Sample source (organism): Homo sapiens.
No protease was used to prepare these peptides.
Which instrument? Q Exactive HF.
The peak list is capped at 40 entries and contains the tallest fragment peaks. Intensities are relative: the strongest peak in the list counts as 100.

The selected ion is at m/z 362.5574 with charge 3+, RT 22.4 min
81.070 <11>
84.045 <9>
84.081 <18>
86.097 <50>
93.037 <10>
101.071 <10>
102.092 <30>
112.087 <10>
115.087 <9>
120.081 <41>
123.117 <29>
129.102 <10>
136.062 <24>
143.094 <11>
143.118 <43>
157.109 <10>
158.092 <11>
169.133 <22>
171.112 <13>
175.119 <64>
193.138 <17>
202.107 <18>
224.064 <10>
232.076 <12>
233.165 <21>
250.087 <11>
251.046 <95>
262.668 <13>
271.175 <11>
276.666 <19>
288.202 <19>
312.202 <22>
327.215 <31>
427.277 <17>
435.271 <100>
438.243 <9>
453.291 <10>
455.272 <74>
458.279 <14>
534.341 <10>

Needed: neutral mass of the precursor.
Result 1084.650 Da; calc: (m/z − 1.00728) × 3.

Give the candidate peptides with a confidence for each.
{"AVRQPVFLR": "99%"}

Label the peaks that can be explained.
y1 +R (175.12) | y2 +L (288.20) | y3 +F (435.27) | y4 +V (534.34) | y7^2 +RQP (458.28) | b2 +AV (171.11) | b3 +R (327.22) | b4 +Q (455.27) | b5^2 +P (276.67) | y1-18 (157.11) | y1-17 (158.09) | y2-17 (271.18) | b4-17 (438.24) | a2 (143.12) | a4 (427.28) | immonium Q-17 (84.05) | immonium L/I (86.10) | immonium Q (101.07) | immonium R-17 (112.09) | immonium F (120.08)